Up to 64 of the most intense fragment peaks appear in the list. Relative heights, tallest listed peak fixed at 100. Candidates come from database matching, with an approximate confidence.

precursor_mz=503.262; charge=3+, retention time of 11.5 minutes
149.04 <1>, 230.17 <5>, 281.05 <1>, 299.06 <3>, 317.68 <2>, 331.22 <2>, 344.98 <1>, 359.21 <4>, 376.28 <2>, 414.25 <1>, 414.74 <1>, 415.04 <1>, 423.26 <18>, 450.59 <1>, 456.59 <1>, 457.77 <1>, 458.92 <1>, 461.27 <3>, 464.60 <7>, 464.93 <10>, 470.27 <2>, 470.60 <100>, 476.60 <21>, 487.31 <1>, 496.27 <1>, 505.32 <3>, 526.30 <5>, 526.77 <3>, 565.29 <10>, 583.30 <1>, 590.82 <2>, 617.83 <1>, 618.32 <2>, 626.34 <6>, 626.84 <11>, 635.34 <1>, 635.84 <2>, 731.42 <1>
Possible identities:
#1 (tmt)-EHS(ph)PSREK(tmt) (prob. 80%)
#2 (tmt)-EHSPS(ph)REK(tmt) (prob. 20%)
Same sequence; the site is what is uncertain.
Taxon: Mus musculus
Precursor neutral mass: 1506.764 Da
Fragment matches under the best match:
470.60: precursor-H3PO4^3
423.26: y5^2
565.29: b3-H3PO4
230.17: whole tag
526.30: y7-H3PO4^2
359.21: b1
505.32: y2
376.28: y1
331.22: y3^2
496.27: b2
414.74: y5-NH3^2
731.42: y4-NH3
414.25: y5-H2O^2
457.77: y6-H3PO4^2
487.31: y2-H2O

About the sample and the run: The sample was taken from Mus musculus. Enzymatic digestion was performed using trypsin. Spectra from Orbitrap Fusion Lumos.